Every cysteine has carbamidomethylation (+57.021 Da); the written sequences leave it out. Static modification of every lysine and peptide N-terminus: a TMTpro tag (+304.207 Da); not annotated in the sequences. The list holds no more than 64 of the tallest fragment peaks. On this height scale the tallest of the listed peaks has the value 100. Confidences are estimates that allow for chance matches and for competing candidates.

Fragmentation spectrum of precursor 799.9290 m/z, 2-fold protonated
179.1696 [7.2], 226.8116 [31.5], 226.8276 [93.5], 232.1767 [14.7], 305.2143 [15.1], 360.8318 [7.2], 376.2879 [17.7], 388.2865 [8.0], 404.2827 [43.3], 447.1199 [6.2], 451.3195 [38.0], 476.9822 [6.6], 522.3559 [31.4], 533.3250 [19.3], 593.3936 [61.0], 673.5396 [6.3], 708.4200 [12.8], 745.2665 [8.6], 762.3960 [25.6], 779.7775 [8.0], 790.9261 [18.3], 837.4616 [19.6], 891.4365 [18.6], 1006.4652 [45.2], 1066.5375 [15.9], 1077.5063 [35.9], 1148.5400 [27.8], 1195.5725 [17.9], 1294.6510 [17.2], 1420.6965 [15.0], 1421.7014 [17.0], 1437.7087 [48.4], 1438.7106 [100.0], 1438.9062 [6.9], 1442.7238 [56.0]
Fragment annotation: 451.3195 = y1, 522.3559 = y2, 593.3936 = y3, 708.4200 = y4, 837.4616 = y5, 1066.5375 = y7, 1195.5725 = y8, 404.2827 = b1, 533.3250 = b2, 762.3960 = b4, 891.4365 = b5, 1006.4652 = b6, 1077.5063 = b7, 1148.5400 = b8, 376.2879 = a1, 790.9261 = precursor-18(2+), 305.2143 = cleaved tag
Possible identities:
1. VENDEDAAK	99%
PTMs: only the fixed ones | Chemical formula: C55[13C]14H113N13[15N]4O25 | Calculated monoisotopic mass: 1597.8445 Da | Mass error: -0.6 ppm | Matched intensity: 50% | Bonds covered: 7 of 8 | Order not fixed by the main ion series: N3-D4

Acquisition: The protease used was trypsin. The instrument was Orbitrap Fusion Lumos.